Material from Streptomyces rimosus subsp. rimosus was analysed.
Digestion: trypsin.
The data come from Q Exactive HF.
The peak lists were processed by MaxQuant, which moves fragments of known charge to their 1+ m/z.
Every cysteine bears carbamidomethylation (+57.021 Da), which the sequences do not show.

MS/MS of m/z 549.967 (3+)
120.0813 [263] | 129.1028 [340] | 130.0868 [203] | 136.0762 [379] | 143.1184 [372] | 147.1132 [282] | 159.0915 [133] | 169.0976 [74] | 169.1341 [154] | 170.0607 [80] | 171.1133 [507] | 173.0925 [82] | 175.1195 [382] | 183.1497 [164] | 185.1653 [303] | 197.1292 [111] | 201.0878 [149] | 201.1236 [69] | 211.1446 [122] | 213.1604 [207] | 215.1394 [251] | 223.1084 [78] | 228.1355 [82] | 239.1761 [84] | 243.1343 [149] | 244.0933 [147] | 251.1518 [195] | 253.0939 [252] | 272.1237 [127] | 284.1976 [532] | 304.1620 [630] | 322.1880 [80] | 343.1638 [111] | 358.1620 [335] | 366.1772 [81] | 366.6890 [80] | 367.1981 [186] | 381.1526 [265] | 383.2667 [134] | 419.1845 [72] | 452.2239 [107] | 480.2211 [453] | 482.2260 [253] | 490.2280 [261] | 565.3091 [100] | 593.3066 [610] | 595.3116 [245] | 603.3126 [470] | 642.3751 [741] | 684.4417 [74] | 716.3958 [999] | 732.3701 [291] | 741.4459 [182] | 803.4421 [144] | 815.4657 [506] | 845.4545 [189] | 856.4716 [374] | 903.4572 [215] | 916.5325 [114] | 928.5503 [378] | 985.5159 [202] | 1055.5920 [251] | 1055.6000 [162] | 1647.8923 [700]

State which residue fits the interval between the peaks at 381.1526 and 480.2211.
A gap of 99.0685 fits valine (V), residue mass 99.0684.

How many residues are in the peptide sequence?
15 amino acid residues.

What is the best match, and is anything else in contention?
{"HDGAVLPLLHLN[Deamidated]GYK": 0.99}

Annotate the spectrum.
y1-H2O 129.1028 | y1-NH3 130.0868 | immonium Y 136.0762 | y1 147.1132 | int(GAV) 228.1355 | int(DGA) 244.0933 | b2 253.0939 | int(AVL) 284.1976 | int(DGAV) 343.1638 | int(HLN[Deamidated]) 366.1772 | y6²⁺ 366.6890 | y3 367.1981 | b4 381.1526 | a5 452.2239 | b5 480.2211 | y4 482.2260 | a6 565.3091 | b6 593.3066 | y5 595.3116 | y6 732.3701 | b8 803.4421 | y7 845.4545 | b9 916.5325 | y9 1055.5920 | precursor 1647.8923

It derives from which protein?
Probable phosphoketolase (xfp, A0ABY3YVD1), residues 194 to 208.

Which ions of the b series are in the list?
b2, b4, b5, b6, b8 and b9.